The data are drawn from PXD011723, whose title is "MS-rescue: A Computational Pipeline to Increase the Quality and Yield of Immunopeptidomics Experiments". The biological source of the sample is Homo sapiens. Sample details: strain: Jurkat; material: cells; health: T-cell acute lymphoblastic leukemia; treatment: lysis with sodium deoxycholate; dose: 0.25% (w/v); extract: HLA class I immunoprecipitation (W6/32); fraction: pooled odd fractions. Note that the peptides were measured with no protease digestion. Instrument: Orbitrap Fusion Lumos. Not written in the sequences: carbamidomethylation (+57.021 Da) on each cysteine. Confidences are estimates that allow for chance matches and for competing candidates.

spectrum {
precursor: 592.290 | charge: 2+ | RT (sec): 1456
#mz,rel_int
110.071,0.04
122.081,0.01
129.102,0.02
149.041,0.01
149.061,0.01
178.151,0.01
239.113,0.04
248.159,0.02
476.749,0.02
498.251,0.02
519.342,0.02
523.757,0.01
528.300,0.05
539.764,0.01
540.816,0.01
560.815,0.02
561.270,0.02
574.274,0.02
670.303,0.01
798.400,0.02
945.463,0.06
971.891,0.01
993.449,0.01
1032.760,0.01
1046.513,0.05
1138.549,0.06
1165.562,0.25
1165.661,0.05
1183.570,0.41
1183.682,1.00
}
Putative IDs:
- HTFKGDYSTK: strong, 90%
Mods: none
Molecular formula: C53H78N14O17
Explained intensity: 30%
Cleavages seen: 6 of 9
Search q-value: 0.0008
Organism: Homo sapiens
Peak identities: y2 = 248.16, y4 = 498.25, y6 = 670.30, y7 = 798.40, y8 = 945.46, y9 = 1046.51, y9++ = 523.76, b2 = 239.11, y1-H2O = 129.10, p = 1183.57, imm. H = 110.07